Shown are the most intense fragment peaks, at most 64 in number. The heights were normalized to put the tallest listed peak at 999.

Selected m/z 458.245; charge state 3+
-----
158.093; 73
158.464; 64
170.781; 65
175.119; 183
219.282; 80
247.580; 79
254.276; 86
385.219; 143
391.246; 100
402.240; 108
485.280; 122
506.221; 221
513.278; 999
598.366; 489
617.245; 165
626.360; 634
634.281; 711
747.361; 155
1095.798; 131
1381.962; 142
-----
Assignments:
ion	m/z
y1-NH3	158.093
y1	175.119
b3	385.219
a4	485.280
y4	506.221
b4	513.278
a5	598.366
b5	626.360
y5	634.281
y6	747.361
Best candidate: REVQLLQESDR - secure, 99%
Modified residues: none; Theoretical neutral mass: 1371.7106 Da; Matched intensity: 79%; Cleavages seen: 6 of 10; Organism: Homo sapiens

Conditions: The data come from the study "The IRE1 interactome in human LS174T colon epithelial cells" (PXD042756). The sample material stems from Homo sapiens. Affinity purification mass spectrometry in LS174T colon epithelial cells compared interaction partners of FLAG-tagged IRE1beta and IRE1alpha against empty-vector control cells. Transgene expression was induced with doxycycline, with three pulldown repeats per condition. The sample: strain: LS174T; material: colon epithelial cell line. Proteolytic enzyme: trypsin. The experiment used Q Exactive as its mass spectrometer. Peaks come from MaxQuant's processed lists, in which most multiply charged fragments are given as 1+.